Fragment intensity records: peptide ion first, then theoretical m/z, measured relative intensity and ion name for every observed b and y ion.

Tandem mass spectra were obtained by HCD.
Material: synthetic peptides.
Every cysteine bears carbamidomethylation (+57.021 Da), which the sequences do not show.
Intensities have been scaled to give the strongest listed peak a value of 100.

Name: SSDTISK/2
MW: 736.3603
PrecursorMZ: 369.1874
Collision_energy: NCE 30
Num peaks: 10
147.113 22 y1
175.071 41 b2
234.145 100 y2
290.098 3 b3
347.229 24 y3
391.146 6 b4
448.277 40 y4
504.230 2 b5
563.304 73 y5
650.336 50 y6

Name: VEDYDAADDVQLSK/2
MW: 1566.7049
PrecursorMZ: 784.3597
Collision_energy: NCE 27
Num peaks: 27
147.113 7 y1
229.118 94 b2
234.145 30 y2
344.145 100 b3
347.229 24 y3
475.287 25 y4
507.209 9 b4
574.356 16 y5
612.791 3 y11(2+)
622.235 22 b5
670.304 2 y12(2+)
689.383 18 y6
693.273 10 b6
734.826 3 y13(2+)
764.310 6 b7
804.410 50 y7
875.447 73 y8
879.337 3 b8
946.484 63 y9
994.364 4 b9
1061.511 75 y10
1093.432 2 b10
1221.491 2 b11
1224.574 28 y11
1334.575 2 b12
1339.601 62 y12
1468.644 5 y13

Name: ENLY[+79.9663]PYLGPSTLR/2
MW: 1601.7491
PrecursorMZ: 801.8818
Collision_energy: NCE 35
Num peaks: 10
175.119 10 y1
244.093 28 b2
357.177 8 b3
502.282 1 y9(2+)
573.336 8 y5
630.357 30 y6
743.441 15 y7
906.504 6 y8
1003.557 100 y9
1246.587 9 y10

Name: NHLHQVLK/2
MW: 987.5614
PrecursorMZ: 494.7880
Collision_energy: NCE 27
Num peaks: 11
147.113 43 y1
252.109 86 b2
260.197 43 y2
315.659 29 b5(2+)
365.193 86 b3
487.324 14 y4
624.383 57 y5
630.311 14 b5
729.379 43 b6
737.467 100 y6
842.463 29 b7

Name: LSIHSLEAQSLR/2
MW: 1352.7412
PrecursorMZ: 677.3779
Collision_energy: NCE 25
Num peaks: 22
175.119 7 y1
201.123 7 b2
288.203 2 y2
375.235 5 y3
451.266 34 b4
503.294 5 y4
520.778 100 y9(2+)
538.298 15 b5
574.331 16 y5
577.320 36 y10(2+)
620.836 23 y11(2+)
651.382 6 b6
703.373 25 y6
780.425 8 b7
816.457 26 y7
851.462 4 b8
903.489 72 y8
979.521 4 b9
1040.548 19 y9
1066.553 1 b10
1153.632 2 y10
1179.637 1 b11

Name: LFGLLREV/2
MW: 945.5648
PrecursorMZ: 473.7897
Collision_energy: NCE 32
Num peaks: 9
118.086 3 y1
261.160 7 b2
318.181 7 b3
403.230 3 y3
417.248 2 y7(2+)
516.314 14 y4
629.398 7 y5
686.420 100 y6
833.488 31 y7

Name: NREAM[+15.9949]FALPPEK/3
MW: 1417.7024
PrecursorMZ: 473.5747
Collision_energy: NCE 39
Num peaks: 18
147.113 22 y1
200.601 1 b3(2+)
235.634 5 y4(2+)
236.119 4 b4(2+)
271.151 4 b2
276.155 8 y2
309.637 10 b5(2+)
373.208 50 y3
383.171 4 b6(2+)
400.194 14 b3
470.261 100 y4
471.231 47 b4
583.345 7 y5
618.266 44 b5
654.382 4 y6
765.335 19 b6
801.451 2 y7
836.372 8 b7

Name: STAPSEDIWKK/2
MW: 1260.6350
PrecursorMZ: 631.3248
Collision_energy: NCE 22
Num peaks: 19
147.113 5 y1
189.087 9 b2
260.124 6 b3
275.208 3 y2
357.177 1 b4
461.287 3 y3
501.766 100 y8(2+)
537.285 68 y9(2+)
574.371 4 y4
587.809 5 y10(2+)
688.278 2 b7
689.398 3 y5
801.362 2 b8
818.441 1 y6
905.473 4 y7
987.442 2 b9
1002.525 41 y8
1073.563 9 y9
1115.537 1 b10

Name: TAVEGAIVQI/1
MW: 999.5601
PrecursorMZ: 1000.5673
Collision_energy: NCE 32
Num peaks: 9
173.092 14 b2
260.160 12 y2
272.160 17 b3
359.229 8 y3
401.203 13 b4
458.225 11 b5
529.262 100 b6
642.346 48 b7
741.414 8 b8